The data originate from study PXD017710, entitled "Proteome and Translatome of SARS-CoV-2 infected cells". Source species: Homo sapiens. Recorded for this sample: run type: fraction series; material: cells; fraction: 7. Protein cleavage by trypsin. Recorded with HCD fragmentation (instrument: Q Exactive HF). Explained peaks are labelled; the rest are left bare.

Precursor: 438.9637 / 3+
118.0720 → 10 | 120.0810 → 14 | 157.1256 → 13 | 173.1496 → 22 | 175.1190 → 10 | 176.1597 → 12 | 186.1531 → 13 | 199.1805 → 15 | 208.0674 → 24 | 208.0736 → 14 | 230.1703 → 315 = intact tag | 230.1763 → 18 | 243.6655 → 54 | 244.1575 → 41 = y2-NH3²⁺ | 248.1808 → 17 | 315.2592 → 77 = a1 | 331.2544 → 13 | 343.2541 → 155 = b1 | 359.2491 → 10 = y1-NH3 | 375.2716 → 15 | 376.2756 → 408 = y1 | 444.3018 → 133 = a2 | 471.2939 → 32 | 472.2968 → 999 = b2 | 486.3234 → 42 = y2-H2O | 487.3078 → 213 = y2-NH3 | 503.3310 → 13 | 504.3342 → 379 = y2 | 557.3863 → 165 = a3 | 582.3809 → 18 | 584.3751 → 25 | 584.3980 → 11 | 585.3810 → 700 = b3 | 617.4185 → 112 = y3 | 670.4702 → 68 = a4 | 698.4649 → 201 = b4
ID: [+229.1629]-LELLLQK[+229.1629], good
PTMs: a TMT 6/10/11-plex tag on the N-terminus and a TMT 6/10/11-plex tag on K7; Molecular formula: C56[13C]8H113N11[15N]2O15; Bonds covered: 6 of 6; Order not shown by the fragments: none